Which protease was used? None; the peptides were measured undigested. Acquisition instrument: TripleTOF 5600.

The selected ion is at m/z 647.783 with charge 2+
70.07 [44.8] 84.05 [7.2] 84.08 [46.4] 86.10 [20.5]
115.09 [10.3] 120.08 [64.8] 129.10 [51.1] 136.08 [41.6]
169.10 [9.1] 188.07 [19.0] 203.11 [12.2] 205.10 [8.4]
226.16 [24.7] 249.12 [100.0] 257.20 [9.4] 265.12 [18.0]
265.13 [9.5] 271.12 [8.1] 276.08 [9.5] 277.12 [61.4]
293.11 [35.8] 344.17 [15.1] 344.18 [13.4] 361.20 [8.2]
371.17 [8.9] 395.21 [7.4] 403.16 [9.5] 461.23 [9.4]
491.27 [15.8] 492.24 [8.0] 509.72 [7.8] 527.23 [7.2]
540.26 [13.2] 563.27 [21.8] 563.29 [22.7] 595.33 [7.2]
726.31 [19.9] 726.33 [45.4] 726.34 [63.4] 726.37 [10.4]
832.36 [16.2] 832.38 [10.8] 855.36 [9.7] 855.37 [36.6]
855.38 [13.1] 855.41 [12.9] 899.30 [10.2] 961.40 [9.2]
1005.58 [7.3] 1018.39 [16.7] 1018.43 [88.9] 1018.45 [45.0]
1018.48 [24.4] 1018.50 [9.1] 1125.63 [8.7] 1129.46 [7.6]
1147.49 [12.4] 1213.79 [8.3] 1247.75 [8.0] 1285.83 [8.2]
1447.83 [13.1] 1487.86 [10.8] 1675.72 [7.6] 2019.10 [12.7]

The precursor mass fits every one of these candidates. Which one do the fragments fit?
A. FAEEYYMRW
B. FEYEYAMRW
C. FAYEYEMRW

Answer: B (FEYEYAMRW). Matched b and y ions stand at 4 for A, 10 for B and 4 for C.

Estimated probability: 99%
Assigned peaks: 120.08 [imm F] | 136.08 [imm Y] | 205.10 [y1] | 249.12 [a2] | 277.12 [b2] | 344.17 [y2-NH3] | 361.20 [y2] | 492.24 [y3] | 509.72 [y7++] | 563.27 [y4] | 726.34 [y5] | 855.38 [y6] | 1018.45 [y7] | 1129.46 [y8-H2O] | 1147.49 [y8]